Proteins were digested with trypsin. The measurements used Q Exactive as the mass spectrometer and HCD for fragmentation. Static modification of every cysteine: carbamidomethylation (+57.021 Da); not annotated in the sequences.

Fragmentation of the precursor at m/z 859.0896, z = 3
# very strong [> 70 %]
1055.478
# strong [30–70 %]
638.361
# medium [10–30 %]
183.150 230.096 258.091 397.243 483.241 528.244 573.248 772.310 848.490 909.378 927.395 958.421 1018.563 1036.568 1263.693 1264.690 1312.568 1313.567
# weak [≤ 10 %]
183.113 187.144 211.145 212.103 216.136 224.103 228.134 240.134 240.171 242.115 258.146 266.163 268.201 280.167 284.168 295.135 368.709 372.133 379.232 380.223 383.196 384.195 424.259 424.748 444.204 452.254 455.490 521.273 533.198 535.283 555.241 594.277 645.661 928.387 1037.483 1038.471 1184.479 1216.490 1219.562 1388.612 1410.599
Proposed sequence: [Delta:H(2)C(2)]-KLEPSGPISTINPCPPCKECHK
Assignment confidence: 0.90
Monoisotopic mass: 2574.2393 Da | Share of listed intensity explained: 74% | Backbone bonds with an ion: 11 of 21 | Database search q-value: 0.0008 | Residues whose order the peaks leave open: K1-L2, P4-G6, P7-I8, S9-T10, I11-N12, P13-C14, P16-K18, H21-K22
Labelled peaks:
m/z 183.150: PI-28 internal
m/z 211.145: PI internal
m/z 212.103: NP internal
m/z 224.103: PSG-18 internal
m/z 228.134: IN internal
m/z 230.096: PC-28 internal
m/z 240.134: KE-18 internal
m/z 242.115: PSG internal
m/z 258.091: PC internal
m/z 258.146: KE internal
m/z 266.163: y2-18
m/z 268.201: b2
m/z 284.168: y2
m/z 372.133: NPC internal
m/z 379.232: b3-18
m/z 380.223: b3-17
m/z 397.243: b3
m/z 424.748: b8(2+)
m/z 444.204: y3
m/z 452.254: PSGPI internal
m/z 483.241: PPCK internal
m/z 528.244: y8(2+)
m/z 555.241: y4-18
m/z 573.248: y4
m/z 638.361: b6
m/z 772.310: PPCKEC internal
m/z 848.490: b8
m/z 958.421: y7
m/z 1018.563: b10-18
m/z 1036.568: b10
m/z 1037.483: y8-18
m/z 1055.478: y8
m/z 1263.693: b12
m/z 1264.690: b12 13C
m/z 1312.568: y10
m/z 1313.567: y10 13C